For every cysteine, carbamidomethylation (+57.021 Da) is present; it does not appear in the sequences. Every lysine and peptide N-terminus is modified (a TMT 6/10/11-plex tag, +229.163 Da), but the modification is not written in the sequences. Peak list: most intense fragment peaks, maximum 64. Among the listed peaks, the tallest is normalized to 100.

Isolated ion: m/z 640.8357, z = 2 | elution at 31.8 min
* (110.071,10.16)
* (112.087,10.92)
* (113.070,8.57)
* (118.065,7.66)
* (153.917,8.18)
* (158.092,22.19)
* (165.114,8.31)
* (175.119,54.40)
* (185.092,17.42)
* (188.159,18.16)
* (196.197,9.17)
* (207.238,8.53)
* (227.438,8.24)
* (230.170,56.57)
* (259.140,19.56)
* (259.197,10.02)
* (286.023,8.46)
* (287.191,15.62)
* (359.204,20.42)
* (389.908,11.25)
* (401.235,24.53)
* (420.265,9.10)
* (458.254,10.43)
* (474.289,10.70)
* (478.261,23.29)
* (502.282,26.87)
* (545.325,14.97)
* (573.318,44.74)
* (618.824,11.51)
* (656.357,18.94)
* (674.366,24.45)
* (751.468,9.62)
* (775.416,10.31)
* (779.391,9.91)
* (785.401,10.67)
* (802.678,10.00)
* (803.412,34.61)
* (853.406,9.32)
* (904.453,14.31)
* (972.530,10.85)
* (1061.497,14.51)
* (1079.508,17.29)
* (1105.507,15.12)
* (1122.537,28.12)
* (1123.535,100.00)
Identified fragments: [(175.119, "y1 +R"), (478.261, "y4 +TTT"), (779.391, "y7 +ATE"), (287.191, "b1 +G"), (401.235, "b2 +N"), (502.282, "b3 +T"), (573.318, "b4 +A"), (674.366, "b5 +T"), (803.412, "b6 +E"), (904.453, "b7 +T"), (158.092, "y1-17"), (259.140, "y2-17"), (359.204, "y3-18"), (656.357, "b5-18"), (785.401, "b6-18"), (259.197, "a1"), (474.289, "a3"), (545.325, "a4"), (775.416, "a6"), (112.087, "imm R-17"), (230.170, "whole tag")]
Top candidate: GNTATETTTR [99%]
Formula: C48[13C]4H90N15[15N]O21
Error: -0.2 ppm
Cleavages seen: 8 of 9
Species: Homo sapiens
Order taken from the database: none

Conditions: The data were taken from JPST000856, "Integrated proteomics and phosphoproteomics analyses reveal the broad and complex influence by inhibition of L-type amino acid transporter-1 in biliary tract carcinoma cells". Origin (species): Homo sapiens. The sample: strain: KKU-100; material: biliary tract cancer cells; extract: whole proteome. The peptides result from digestion with trypsin. Mass spectrometer: Q Exactive.